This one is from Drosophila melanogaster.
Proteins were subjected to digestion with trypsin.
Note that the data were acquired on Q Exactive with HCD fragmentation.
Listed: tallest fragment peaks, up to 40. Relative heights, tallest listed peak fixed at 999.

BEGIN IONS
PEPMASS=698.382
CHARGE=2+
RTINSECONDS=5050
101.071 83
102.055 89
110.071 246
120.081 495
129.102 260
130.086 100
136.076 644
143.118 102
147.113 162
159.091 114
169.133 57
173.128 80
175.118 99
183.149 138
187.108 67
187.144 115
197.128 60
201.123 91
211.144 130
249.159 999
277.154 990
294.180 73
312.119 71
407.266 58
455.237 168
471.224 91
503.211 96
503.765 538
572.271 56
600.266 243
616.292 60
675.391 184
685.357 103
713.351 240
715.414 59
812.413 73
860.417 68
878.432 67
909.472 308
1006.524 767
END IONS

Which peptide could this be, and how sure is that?
IYIPPFEEIFK
Confidence in the match: high

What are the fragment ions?
  102.055 immonium E
  120.081 immonium F
  129.102 y1-H2O
  130.086 y1-NH3
  136.076 immonium Y
  147.113 y1
  183.149 int IP-CO
  211.144 int IP
  249.159 a2
  277.154 b2
  294.180 y2
  407.266 y3
  455.237 y7++
  471.224 int PPFE
  503.211 int PFEE
  503.765 y8++
  600.266 int PPFEE
  713.351 int PPFEEI
  812.413 y6
  909.472 y7
  1006.524 y8

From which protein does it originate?
Pre-mRNA-splicing factor CWC22 homolog (ncm, Q9VJ87), residues 776 to 786.

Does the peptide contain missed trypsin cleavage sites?
Count: 0.

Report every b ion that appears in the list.
b2.

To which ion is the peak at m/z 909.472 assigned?
The ion at m/z 909.472 is y7, corresponding to the last 7 residues (PFEEIFK), charge 1+.